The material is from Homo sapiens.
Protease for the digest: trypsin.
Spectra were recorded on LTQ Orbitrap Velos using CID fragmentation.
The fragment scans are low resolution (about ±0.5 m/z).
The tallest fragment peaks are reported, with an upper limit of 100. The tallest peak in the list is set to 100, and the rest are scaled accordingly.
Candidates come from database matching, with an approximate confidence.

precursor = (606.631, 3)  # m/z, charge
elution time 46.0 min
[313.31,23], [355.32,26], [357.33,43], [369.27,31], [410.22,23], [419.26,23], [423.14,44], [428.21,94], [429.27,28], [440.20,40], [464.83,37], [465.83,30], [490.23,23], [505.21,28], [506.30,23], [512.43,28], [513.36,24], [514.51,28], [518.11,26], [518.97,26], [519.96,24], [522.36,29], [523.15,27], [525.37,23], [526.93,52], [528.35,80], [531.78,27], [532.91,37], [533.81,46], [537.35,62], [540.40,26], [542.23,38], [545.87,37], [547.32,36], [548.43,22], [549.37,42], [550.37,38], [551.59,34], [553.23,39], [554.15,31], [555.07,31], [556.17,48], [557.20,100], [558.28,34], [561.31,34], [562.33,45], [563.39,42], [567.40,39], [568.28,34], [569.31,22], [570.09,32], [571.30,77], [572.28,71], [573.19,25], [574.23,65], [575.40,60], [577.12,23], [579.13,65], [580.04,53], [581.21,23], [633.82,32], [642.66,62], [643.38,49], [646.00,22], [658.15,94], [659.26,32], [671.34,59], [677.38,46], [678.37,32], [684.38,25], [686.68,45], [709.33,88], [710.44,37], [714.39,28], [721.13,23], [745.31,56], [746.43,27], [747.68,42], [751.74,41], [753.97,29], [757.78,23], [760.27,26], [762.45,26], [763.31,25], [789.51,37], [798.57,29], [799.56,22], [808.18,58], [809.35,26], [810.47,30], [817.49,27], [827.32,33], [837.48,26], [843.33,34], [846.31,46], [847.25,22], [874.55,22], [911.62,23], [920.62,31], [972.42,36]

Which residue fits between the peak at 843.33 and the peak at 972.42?
Spacing 129.09 -> glutamate (E), residue mass 129.04.

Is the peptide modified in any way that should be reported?
Yes, it carries a heavy SILAC label on R3 and a heavy SILAC label on R16.

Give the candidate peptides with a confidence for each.
VYR[Label:13C(6)15N(4)]IEGDETSTEAATR[Label:13C(6)15N(4)] 99%

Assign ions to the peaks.
428.21 (y4+); 557.20 (y5+); 658.15 (y6+); 745.31 (y7+); 846.31 (y8+); 545.87 (y10++); 574.23 (y11++); 542.23 (b4+); 671.34 (b5+); 843.33 (b7+); 972.42 (b8+); 537.35 (b9++); 817.49 (b15++); 410.22 (y4-H2O+); 558.28 (y5+ iso1); 659.26 (y6+ iso1); 746.43 (y7+ iso1); 847.25 (y8+ iso1)

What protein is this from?
DNA-directed RNA polymerases I, II, and III subunit RPABC3 (POLR2H, P52434), residues 96 to 111.

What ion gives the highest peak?
m/z 557.20 represents y5+, namely the last 5 residues (EAATR), charge 1+.

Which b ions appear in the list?
b4, b5, b7, b8, b9 and b15.

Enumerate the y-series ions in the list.
y4, y5, y6, y7, y8, y10 and y11.